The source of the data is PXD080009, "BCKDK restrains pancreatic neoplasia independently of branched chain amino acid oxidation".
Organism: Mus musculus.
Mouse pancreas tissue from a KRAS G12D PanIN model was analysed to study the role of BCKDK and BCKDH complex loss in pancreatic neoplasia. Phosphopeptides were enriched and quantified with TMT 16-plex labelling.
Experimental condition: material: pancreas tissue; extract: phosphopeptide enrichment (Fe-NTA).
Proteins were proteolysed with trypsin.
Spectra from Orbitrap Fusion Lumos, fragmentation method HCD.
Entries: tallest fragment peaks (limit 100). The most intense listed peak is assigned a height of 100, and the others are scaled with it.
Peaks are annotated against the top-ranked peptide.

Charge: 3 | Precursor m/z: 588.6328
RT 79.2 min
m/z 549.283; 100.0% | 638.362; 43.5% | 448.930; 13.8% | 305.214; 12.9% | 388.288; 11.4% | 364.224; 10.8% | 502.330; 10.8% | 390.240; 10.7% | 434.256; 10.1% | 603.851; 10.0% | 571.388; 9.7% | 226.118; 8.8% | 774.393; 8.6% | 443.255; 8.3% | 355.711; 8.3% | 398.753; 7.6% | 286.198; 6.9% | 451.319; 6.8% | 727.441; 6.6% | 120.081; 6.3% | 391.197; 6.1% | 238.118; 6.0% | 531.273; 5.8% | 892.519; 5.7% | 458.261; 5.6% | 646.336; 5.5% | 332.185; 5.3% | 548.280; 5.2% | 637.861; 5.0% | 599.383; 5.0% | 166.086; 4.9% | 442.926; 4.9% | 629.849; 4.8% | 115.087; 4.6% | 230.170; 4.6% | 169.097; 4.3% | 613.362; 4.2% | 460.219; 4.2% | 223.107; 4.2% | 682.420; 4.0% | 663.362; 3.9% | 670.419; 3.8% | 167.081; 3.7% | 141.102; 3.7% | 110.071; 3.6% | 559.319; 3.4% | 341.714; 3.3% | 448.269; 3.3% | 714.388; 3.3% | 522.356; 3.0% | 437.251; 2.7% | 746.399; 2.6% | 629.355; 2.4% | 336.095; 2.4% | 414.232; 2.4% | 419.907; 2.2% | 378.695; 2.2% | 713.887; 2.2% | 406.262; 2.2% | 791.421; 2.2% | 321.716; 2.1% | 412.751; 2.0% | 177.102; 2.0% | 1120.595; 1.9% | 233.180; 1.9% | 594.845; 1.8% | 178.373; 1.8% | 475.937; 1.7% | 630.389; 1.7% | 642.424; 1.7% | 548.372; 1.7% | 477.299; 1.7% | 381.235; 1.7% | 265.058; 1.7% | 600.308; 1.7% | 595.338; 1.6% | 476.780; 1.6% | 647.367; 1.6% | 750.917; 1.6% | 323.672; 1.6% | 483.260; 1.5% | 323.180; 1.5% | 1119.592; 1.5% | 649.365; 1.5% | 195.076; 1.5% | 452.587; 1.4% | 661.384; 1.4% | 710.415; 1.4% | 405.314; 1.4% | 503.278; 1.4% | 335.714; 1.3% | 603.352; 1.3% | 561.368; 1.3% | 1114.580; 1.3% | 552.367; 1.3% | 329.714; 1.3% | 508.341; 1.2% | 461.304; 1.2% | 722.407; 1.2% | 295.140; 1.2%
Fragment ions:
m/z 166.086: y1 +F
m/z 223.107: y2 +G
m/z 391.197: y4 +PA
m/z 434.256: b1 +[+304.2071]-E
m/z 549.283: b2 +D
m/z 646.336: b3 +P
m/z 774.393: b4 +Q
m/z 603.851: b5++ +K[+304.2071]
m/z 460.219: y5-H3PO4
m/z 892.519: y6-H3PO4
m/z 559.319: y8-H3PO4++
m/z 531.273: b2-H2O
m/z 594.845: b5-H2O++
m/z 595.338: b5-NH3++
m/z 638.362: b6-H3PO4++
m/z 722.407: b8-H3PO4++
m/z 750.917: b9-H3PO4++
m/z 406.262: a1
m/z 746.399: a4
m/z 141.102: int(PA-CO)
m/z 169.097: int(PA)
m/z 226.118: int(PQ)
m/z 265.058: int(S[+79.9663]P)
m/z 336.095: int(S[+79.9663]PA)
m/z 561.368: int(QK[+304.2071])
m/z 600.308: int(K[+304.2071]S[+79.9663])
m/z 120.081: immonium F
m/z 305.214: whole tag
Assignment: [+304.2071]-EDPQK[+304.2071]S[+79.9663]PAGF - very strong
Mods: a TMTpro tag on the N-terminus, a TMTpro tag on K5 and phosphorylation on S6; Chemical formula: C63[13C]14H121N14[15N]4O26P; Intensity explained: 50%; Backbone bonds with an ion: 8 of 9; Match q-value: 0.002; Protein match: Nucleolar protein 8 (Nol8, Q3UHX0); Location: 711-720; Taxon: Mus musculus; Precursor neutral mass: 1762.877 Da; Cleavage: one end was not made by the enzyme; Residues whose order the peaks leave open: P7-A8